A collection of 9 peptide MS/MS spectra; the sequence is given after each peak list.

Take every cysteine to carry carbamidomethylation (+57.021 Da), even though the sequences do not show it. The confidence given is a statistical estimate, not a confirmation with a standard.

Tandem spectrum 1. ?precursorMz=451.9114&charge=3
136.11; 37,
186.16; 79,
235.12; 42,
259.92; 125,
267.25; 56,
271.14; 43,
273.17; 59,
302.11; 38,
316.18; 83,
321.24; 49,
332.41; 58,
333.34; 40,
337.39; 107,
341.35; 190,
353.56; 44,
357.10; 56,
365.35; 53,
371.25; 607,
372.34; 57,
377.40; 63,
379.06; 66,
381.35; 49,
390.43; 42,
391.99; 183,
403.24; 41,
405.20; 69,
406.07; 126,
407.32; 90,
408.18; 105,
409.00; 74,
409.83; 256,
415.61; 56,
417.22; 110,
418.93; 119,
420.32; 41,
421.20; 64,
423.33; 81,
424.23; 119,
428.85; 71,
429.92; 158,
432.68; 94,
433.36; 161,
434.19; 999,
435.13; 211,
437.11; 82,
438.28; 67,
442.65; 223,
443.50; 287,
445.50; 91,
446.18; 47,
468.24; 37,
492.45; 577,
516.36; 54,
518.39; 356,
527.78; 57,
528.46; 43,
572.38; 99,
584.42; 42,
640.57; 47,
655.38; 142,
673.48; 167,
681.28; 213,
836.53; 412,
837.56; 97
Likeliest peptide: PPYTITYFPVR
Confidence: 90%
Other candidates: none in contention
Precursor error: -0.4 ppm
Explained intensity: 43%
Cleavages seen: 4 of 10
Matched peaks: 136.11: immonium Y, 186.16: y3^2+, 259.92: y4^2+, 337.39: b6^2+, 341.35: y5^2+, 371.25: y3, 372.34: y3 13C, 391.99: y6^2+, 409.83: b7-18^2+, 418.93: b7^2+, 492.45: b8^2+, 518.39: y4, 572.38: b5, 655.38: b6-18, 673.48: b6, 836.53: b7, 837.56: b7 13C

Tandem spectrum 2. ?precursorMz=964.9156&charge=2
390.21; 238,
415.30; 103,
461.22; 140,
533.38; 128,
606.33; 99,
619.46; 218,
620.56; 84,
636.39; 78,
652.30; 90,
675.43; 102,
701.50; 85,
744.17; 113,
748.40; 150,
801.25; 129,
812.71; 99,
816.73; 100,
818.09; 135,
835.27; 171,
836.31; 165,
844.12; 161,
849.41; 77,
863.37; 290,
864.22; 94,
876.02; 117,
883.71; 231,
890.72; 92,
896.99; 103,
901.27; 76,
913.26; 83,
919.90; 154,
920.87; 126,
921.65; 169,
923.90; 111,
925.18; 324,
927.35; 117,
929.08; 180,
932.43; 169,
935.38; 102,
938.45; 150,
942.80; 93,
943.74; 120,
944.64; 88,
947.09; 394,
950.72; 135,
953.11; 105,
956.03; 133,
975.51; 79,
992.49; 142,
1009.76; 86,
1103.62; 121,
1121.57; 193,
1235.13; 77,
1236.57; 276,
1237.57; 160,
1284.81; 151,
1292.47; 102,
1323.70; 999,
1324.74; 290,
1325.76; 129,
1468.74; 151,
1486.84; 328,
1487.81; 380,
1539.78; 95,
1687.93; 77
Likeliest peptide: LESLYSDEEDESAAGADK
Confidence: 99%
Other candidates: none in contention
Precursor error: -0.2 ppm
Explained intensity: 51%
Cleavages seen: 11 of 17
Matched peaks: 390.21: y4, 415.30: a4, 461.22: y5, 606.33: b5, 619.46: y7, 620.56: y7 13C, 675.43: b6-18, 744.17: y14^2+, 748.40: y8, 844.12: y16^2+, 863.37: y9, 864.22: y9 13C, 956.03: precursor-18^2+, 975.51: y10-17, 992.49: y10, 1103.62: y11-18, 1121.57: y11, 1236.57: y12, 1237.57: y12 13C, 1292.47: b11-18, 1323.70: y13, 1324.74: y13 13C, 1468.74: b13, 1486.84: y14, 1487.81: y14 13C, 1539.78: b14

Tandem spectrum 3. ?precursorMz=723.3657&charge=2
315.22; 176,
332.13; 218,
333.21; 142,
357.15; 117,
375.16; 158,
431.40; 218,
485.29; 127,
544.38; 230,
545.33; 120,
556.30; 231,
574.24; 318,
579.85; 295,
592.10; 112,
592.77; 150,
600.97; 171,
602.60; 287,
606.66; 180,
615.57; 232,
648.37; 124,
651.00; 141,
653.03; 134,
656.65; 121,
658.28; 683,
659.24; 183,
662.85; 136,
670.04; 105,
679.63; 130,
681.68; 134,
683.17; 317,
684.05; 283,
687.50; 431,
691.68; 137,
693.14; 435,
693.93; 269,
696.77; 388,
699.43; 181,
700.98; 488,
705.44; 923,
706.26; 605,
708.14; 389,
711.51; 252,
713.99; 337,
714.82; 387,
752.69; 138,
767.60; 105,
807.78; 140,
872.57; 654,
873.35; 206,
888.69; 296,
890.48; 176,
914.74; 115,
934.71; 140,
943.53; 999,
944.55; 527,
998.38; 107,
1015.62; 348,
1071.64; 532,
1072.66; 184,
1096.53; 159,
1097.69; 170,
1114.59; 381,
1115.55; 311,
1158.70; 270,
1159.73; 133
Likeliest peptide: DTASQADVNLVNAK
Confidence: 99%
Other candidates: none in contention
Precursor error: +0.7 ppm
Explained intensity: 39%
Cleavages seen: 8 of 13
Matched peaks: 315.22: y3-17, 332.13: y3, 357.15: b4-18, 375.16: b4, 431.40: y4, 485.29: b5-18, 544.38: y5, 556.30: b6-18, 574.24: b6, 579.85: y11^2+, 615.57: y12^2+, 872.57: y8, 943.53: y9, 944.55: y9 13C, 1015.62: b10, 1071.64: y10, 1072.66: y10 13C, 1096.53: b11-18, 1114.59: b11, 1115.55: b11 13C, 1158.70: y11, 1159.73: y11 13C

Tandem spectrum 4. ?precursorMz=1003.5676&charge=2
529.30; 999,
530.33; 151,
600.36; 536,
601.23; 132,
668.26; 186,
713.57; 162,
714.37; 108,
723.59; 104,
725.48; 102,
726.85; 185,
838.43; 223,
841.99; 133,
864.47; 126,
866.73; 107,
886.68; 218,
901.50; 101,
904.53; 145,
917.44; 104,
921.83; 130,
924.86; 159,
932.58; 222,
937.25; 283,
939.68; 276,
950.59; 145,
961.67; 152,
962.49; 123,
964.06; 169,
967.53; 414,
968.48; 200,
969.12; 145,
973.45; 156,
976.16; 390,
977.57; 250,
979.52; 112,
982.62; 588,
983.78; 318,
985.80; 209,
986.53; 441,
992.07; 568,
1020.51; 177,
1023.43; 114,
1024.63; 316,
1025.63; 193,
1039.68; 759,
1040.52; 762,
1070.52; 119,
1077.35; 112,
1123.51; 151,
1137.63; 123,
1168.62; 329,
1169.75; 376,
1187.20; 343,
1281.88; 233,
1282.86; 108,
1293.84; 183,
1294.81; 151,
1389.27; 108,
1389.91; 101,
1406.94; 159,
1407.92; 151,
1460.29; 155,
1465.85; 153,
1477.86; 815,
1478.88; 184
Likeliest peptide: ADQLLALLEGPTALAPGLSR
Confidence: 90%
Other candidates: none in contention
Precursor error: -0.1 ppm
Explained intensity: 49%
Cleavages seen: 8 of 19
Matched peaks: 529.30: y5, 530.33: y5 13C, 600.36: y6, 601.23: y6 13C, 713.57: y7, 725.48: b7, 838.43: b8, 950.59: b9-17, 967.53: b9, 968.48: b9 13C, 982.62: y10, 983.78: y10 13C, 1024.63: b10, 1025.63: b10 13C, 1039.68: y11, 1168.62: y12, 1281.88: y13, 1282.86: y13 13C, 1293.84: b13, 1294.81: b13 13C, 1406.94: b14, 1407.92: b14 13C, 1465.85: y15, 1477.86: b15, 1478.88: b15 13C

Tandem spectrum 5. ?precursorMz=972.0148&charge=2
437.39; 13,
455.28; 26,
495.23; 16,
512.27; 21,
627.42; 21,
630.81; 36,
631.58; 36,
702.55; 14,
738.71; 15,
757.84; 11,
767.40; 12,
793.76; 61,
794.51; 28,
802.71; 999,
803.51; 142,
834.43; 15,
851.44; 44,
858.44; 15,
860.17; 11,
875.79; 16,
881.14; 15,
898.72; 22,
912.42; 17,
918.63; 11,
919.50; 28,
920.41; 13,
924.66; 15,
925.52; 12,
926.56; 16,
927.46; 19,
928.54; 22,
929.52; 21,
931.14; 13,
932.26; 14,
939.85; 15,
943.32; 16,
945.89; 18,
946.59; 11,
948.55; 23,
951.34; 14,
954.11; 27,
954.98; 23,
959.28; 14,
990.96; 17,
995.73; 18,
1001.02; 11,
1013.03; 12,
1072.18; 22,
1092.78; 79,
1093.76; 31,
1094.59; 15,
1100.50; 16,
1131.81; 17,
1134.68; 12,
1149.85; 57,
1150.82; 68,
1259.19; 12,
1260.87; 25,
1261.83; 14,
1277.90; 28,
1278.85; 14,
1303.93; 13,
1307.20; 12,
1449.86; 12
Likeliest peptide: [Gln->pyro-Glu]-QLDPGGDQGPPPVTLAAAKK
Confidence: 99%
Other candidates: none in contention
Precursor error: -0.5 ppm
Explained intensity: 57%
Cleavages seen: 6 of 19
Matched peaks: 793.76: y17-18^2+, 802.71: y17^2+, 851.44: b9, 898.72: y9, 948.55: b10, 1092.78: y11, 1093.76: y11 13C, 1149.85: y12, 1260.87: y13-17, 1261.83: y13-17 13C, 1277.90: y13, 1278.85: y13 13C

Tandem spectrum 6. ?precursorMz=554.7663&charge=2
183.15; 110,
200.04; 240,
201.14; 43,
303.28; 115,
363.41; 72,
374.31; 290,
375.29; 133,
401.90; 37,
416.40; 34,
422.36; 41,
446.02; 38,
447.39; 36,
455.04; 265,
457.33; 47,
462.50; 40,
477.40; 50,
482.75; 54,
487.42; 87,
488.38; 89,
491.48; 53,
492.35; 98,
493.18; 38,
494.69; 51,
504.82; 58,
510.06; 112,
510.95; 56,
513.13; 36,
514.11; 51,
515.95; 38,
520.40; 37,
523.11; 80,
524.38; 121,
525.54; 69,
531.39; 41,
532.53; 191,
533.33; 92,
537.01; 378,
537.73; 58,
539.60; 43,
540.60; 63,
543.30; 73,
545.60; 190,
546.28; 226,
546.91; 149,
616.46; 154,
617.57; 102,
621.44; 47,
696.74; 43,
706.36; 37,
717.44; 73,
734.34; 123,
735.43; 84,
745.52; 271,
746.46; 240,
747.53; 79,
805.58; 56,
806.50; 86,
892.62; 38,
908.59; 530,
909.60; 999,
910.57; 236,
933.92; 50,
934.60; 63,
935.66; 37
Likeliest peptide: SSEAGISNTSR
Confidence: 90%
Other candidates: none in contention
Precursor error: +2.2 ppm
Explained intensity: 5%
Cleavages seen: 4 of 10
Matched peaks: 363.41: y3, 477.40: y4, 717.44: y7-17, 734.34: y7, 805.58: y8

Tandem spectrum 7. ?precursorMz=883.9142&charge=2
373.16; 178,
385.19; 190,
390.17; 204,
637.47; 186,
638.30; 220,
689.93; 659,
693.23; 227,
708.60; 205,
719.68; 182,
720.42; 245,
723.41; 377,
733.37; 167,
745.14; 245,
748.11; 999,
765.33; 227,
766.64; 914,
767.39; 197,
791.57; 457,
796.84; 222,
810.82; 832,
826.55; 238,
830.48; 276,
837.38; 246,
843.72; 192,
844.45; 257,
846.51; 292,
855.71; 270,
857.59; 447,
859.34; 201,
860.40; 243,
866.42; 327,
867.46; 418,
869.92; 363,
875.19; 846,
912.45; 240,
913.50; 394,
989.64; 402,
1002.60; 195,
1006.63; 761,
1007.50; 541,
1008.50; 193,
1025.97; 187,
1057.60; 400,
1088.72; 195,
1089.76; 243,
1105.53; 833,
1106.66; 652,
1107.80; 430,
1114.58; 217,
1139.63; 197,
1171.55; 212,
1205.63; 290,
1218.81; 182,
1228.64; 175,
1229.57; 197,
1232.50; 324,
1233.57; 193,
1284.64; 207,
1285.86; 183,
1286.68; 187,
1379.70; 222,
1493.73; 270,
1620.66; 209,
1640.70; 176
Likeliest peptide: WSDCIVCNTLKNEK
Confidence: 99%
Other candidates: none in contention
Precursor error: +0.6 ppm
Explained intensity: 32%
Cleavages seen: 8 of 13
Matched peaks: 373.16: y3-17, 390.17: y3, 689.93: y11^2+, 733.37: a6, 810.82: b13^2+, 846.51: y7, 875.19: precursor-18^2+, 1006.63: y8, 1007.50: y8 13C, 1105.53: y9, 1106.66: y9 13C, 1218.81: y10, 1493.73: y12, 1620.66: b13

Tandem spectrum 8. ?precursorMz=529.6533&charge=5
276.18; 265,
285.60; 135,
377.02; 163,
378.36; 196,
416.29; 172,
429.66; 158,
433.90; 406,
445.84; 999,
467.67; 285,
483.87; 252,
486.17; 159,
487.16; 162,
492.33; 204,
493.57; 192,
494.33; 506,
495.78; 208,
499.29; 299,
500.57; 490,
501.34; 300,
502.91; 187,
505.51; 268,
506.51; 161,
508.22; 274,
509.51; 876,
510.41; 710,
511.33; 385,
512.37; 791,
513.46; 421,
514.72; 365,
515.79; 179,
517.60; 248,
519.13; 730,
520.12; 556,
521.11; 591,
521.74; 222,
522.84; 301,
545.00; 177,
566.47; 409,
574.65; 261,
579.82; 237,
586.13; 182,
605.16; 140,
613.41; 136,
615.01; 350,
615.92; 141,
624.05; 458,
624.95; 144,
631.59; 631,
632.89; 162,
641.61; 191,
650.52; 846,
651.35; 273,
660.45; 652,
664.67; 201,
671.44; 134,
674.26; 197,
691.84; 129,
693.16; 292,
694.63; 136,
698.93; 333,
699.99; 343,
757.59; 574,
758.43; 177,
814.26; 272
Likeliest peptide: GHVPCDSDRFQVDLQCGSSVKPR
Confidence: 99%
Other candidates: none in contention
Precursor error: +0.7 ppm
Explained intensity: 21%
Cleavages seen: 7 of 22
Matched peaks: 276.18: b3-18 or b5^2+, 499.29: y4, 624.05: y11^2+, 631.59: y16^3+, 650.52: b11^2+, 660.45: y17^3+, 698.93: y18^3+, 699.99: b12^2+, 757.59: b13^2+

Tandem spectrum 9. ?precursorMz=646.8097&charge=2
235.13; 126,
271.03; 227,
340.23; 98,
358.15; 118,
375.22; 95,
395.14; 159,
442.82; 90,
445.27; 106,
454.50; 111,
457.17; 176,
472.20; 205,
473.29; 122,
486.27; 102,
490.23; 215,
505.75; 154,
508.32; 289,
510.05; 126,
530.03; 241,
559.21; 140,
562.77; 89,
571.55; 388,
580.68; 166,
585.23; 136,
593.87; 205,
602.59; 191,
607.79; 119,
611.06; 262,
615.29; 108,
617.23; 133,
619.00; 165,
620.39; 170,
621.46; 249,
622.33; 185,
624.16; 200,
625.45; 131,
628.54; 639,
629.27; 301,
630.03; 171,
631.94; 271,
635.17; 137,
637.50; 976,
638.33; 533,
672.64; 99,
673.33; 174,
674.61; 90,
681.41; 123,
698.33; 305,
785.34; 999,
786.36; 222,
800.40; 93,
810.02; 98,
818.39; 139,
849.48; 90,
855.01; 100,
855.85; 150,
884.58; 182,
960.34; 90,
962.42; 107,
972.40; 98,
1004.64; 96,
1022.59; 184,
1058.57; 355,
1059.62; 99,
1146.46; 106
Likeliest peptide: SFSSVSLQVSHD
Confidence: 99%
Other candidates: none in contention
Precursor error: +0.3 ppm
Explained intensity: 40%
Cleavages seen: 9 of 11
Matched peaks: 235.13: b2, 271.03: y2, 358.15: y3, 442.82: y8^2+, 457.17: y4, 486.27: y9^2+, 490.23: b5-18, 508.32: b5, 530.03: y10^2+, 585.23: y5, 637.50: precursor-18^2+, 698.33: y6, 785.34: y7, 786.36: y7 13C, 818.39: b8-18, 884.58: y8, 1022.59: b10, 1058.57: y10, 1059.62: y10 13C

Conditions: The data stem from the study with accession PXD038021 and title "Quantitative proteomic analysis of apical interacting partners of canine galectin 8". Biological source: Canis lupus familiaris. The sample: treatment: GST-galectin 8 pull-down; extract: apical biotinylation and two-step affinity purification. Proteolysis was carried out with trypsin. How were the spectra acquired? On LTQ Orbitrap Elite, using CID. Fragment tolerance: 0.5 m/z.